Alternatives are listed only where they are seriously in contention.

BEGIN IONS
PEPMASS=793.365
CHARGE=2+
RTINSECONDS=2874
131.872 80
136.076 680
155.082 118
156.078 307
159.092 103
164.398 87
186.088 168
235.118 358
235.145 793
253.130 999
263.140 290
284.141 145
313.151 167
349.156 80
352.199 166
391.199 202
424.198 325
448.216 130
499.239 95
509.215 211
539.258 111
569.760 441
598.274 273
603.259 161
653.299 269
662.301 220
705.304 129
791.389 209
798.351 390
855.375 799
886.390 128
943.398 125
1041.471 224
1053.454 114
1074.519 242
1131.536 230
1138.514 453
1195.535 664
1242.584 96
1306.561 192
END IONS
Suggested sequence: YVQGPWGGGNAM(ox)VPH, 0.99
Mods: oxidation on M12; Intensity explained: 79%; Protein: Formate dehydrogenase (AO090701000046, Q2U9F8); Position in protein: 293-307; Taxon: Aspergillus oryzae; Precursor neutral mass: 1584.715 Da; Specificity: one end was not made by the enzyme; Residues whose order the peaks leave open: Y1-V2, G8-A11
Assigned peaks:
136.076 imm. Y
155.082 int(GP)
156.078 y1
159.092 imm. W
186.088 int(QG)
235.118 y2-H2O
235.145 a2
253.130 y2
263.140 b2
284.141 int(PW)
352.199 y3
391.199 b3
448.216 b4
499.239 y4
569.760 y11^2+
598.274 y12^2+
662.301 y13^2+
798.351 y8
855.375 y9
1041.471 y10
1074.519 y11-CH4SO
1131.536 y12-CH4SO
1138.514 y11
1195.535 y12
1306.561 y13-NH3

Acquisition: The study covers Lathyrus oleraceus and Aspergillus oryzae RIB40. Recorded for this sample: material: aqueous extract of colonized pea; time: 7 days; medium: whole yellow pea (solid-state fermentation). Proteins were digested with trypsin. MS instrument: Orbitrap Exploris 480.